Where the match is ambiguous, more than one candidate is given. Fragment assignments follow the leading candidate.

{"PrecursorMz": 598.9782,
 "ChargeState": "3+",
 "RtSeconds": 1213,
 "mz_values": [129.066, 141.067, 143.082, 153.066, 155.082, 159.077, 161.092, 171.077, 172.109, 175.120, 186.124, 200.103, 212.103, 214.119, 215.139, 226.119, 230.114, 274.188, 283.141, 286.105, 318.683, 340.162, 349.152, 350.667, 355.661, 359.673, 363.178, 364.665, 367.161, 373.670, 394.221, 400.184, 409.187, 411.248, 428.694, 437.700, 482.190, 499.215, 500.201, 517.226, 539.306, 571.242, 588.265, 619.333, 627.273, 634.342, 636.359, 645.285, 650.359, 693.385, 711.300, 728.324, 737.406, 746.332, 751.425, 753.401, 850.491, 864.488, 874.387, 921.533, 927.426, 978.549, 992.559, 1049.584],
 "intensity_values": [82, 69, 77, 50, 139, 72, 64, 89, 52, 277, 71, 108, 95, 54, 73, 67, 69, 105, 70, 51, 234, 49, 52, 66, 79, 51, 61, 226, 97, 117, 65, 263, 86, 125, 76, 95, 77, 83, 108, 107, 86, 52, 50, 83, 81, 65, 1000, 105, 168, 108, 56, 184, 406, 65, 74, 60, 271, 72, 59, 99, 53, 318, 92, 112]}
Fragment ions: no ion series assigned
Peptide call: unknown
Observed mass: 1793.913 Da

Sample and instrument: In terms of species, the sample is from Homo sapiens. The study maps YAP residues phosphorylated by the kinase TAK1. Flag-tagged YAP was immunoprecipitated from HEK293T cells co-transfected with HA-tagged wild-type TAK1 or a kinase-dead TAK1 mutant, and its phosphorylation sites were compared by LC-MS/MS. Sample conditions: strain: HEK293T; material: cells; genotype: Flag-YAP with HA-TAK1 overexpression; extract: anti-Flag immunoprecipitate (YAP). Protease for the digest: trypsin. Data were collected with HCD fragmentation on LTQ Orbitrap Elite.